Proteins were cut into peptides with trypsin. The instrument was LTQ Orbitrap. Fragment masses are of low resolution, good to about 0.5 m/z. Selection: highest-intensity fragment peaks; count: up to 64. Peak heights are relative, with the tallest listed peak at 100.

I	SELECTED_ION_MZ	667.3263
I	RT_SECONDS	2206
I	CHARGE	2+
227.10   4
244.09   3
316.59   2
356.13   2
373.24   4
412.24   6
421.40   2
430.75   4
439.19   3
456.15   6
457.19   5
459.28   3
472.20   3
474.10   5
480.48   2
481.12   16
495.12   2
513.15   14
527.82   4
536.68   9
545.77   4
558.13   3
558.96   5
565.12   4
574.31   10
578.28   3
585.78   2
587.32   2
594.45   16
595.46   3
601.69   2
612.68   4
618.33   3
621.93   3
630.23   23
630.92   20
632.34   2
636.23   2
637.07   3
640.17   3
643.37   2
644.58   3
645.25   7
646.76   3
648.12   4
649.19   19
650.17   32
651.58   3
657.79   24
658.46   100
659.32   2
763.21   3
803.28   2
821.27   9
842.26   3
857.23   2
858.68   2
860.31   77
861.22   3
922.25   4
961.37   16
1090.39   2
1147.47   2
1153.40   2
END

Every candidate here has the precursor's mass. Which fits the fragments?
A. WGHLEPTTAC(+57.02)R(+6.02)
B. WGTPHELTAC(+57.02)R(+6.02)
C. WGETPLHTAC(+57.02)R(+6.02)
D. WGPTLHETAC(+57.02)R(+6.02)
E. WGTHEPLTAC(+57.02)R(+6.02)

Candidate C, WGETPLHTAC(+57.02)R(+6.02). Match counts for b and y ions: 11 for A, 11 for B, 18 for C, 10 for D and 11 for E.

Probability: 99%
Ion assignments:
mz,ion
244.09,b2
412.24,y3
430.75,y7++
456.15,b4-H2O
474.10,b4
481.12,y8++
495.12,y4-H2O
513.15,y4
536.68,y9-H2O++
545.77,y9++
574.31,y10++
650.17,y5
658.46,precursor-H2O++
763.21,y6
803.28,b7-H2O
821.27,b7
842.26,y7-H2O
860.31,y7
861.22,y7 iso1
922.25,b8
961.37,y8
1153.40,b10